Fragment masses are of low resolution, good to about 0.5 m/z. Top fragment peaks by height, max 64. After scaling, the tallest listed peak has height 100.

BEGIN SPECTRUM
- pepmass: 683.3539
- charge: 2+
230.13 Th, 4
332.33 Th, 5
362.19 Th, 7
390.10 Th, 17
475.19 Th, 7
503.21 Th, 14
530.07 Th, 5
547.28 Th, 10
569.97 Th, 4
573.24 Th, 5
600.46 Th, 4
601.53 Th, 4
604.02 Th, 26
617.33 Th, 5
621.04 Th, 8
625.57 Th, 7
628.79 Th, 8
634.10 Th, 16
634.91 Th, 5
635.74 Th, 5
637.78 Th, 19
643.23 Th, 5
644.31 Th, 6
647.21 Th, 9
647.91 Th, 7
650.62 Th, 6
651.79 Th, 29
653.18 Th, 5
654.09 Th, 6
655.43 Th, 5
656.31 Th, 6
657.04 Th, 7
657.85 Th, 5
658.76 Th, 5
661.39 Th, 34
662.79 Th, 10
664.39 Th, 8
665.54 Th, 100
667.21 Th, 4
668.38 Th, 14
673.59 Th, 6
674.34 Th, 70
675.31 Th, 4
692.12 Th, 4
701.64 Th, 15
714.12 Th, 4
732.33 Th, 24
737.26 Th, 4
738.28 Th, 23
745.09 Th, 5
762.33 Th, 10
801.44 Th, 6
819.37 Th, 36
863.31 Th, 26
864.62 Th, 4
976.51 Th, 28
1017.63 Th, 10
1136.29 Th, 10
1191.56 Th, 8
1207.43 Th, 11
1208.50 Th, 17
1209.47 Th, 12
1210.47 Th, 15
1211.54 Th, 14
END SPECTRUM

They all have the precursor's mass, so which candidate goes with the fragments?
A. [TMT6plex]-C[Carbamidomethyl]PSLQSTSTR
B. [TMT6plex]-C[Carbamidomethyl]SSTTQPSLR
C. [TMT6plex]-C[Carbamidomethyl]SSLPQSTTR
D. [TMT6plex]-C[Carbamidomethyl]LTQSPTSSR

Candidate D.

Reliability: 99%
Annotation: a1 (362.19); b1 (390.10); a2 (475.19); b2 (503.21); y5 (547.28); y6-NH3 (617.33); y6 (634.10); y6 M+1 (634.91); precursor-H2O^2 (674.34); b4 (732.33); y7 (762.33); b5-H2O (801.44); b5 (819.37); y8 (863.31); y9 (976.51); b7 (1017.63); b9 (1191.56)